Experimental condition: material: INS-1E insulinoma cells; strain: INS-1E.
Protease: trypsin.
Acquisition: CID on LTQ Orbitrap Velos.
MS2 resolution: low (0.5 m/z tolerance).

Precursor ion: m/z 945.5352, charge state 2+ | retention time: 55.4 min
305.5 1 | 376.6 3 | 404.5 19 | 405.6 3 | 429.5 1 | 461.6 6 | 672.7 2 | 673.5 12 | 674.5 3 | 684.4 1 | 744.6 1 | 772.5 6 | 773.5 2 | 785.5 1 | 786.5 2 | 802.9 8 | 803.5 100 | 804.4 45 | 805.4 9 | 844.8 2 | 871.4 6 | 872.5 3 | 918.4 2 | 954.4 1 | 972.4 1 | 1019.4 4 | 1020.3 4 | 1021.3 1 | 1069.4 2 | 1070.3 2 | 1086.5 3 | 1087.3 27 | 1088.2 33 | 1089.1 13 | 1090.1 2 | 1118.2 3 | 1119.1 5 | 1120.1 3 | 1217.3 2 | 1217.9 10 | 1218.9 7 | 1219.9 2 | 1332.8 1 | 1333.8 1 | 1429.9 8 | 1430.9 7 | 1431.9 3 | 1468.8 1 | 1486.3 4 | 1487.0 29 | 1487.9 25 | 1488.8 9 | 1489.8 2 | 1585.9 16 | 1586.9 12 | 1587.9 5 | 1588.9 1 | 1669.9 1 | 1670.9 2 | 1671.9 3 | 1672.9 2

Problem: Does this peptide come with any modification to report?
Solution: Yes. On the peptide: an iTRAQ 8-plex tag on the N-terminus.

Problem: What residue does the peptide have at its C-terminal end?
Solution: Arginine, R.

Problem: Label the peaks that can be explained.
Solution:
803.5 y7+
1217.9 y11+
1429.9 y13+ +PD
1487.0 y14+ +G
404.5 b1+ +[iTRAQ8plex]-V
461.6 b2+ +G
673.5 b4+ +PD
772.5 b5+ +V
871.4 b6+ +V
786.5 y7-NH3+
405.6 b1+ iso1
674.5 b4+ iso1
773.5 b5+ iso1
804.4 y7+ iso1
872.5 b6+ iso1
1218.9 y11+ iso1
1430.9 y13+ iso1
1487.9 y14+ iso1

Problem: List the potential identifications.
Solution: [iTRAQ8plex]-VGPDVVTDPAFLVTR
Confidence: 0.99

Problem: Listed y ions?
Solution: y7, y11, y13 and y14.

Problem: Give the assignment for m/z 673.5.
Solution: The ion at m/z 673.5 is b4+, corresponding to the first 4 residues (VGPD), charge 1+.